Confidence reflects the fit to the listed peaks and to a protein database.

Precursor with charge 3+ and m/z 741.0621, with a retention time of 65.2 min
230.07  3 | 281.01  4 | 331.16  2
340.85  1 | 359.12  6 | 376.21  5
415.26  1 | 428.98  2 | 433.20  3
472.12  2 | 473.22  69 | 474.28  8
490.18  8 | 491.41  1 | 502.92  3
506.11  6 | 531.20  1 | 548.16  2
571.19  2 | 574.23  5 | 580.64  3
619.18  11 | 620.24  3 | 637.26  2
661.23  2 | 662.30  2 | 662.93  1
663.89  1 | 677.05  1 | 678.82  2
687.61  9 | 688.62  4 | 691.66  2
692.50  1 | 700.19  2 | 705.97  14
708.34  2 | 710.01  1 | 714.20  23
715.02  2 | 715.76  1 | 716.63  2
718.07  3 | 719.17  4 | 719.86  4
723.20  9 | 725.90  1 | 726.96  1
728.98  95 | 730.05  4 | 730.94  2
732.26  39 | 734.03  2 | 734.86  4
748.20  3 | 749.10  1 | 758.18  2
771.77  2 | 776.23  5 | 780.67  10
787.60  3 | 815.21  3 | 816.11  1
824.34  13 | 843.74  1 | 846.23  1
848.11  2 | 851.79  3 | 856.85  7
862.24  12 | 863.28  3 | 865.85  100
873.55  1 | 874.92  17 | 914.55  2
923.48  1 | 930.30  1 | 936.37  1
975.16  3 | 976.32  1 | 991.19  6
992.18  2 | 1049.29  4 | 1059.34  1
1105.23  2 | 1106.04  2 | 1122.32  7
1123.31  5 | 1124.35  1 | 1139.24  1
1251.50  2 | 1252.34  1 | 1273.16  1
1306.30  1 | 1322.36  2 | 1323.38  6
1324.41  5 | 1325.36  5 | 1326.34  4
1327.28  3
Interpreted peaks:
  331.16 y4++
  376.21 y1+
  473.22 y2+
  474.28 y2+ iso1
  574.23 y3+
  637.26 b11++
  661.23 y4+
  687.61 b12++
  714.20 b13-H2O++
  723.20 b13++
  776.23 y5+
  780.67 b14++
  824.34 b15++
  865.85 b16-H2O++
  874.92 b16++
Likeliest peptide: [TMT6plex]-NAGVGSTTNELTADSTPK[TMT6plex] - fairly confident, 90%
Modified residues: a TMT 6/10/11-plex tag on the N-terminus and a TMT 6/10/11-plex tag on K18; Chemical formula: C87[13C]8H159N23[15N]2O35; Calculated monoisotopic mass: 2220.1640 Da; Mass error: +0.2 ppm; Intensity explained: 42%; Bonds covered: 7 of 17; Taxon: Mus musculus; Measured neutral mass: 2220.164 Da

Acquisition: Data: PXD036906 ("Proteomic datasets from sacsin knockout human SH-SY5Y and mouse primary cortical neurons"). organism=Mus musculus. The protease here was trypsin. How were the ions fragmented? By CID. Fragments were measured at unit resolution, so match them within 0.5 m/z.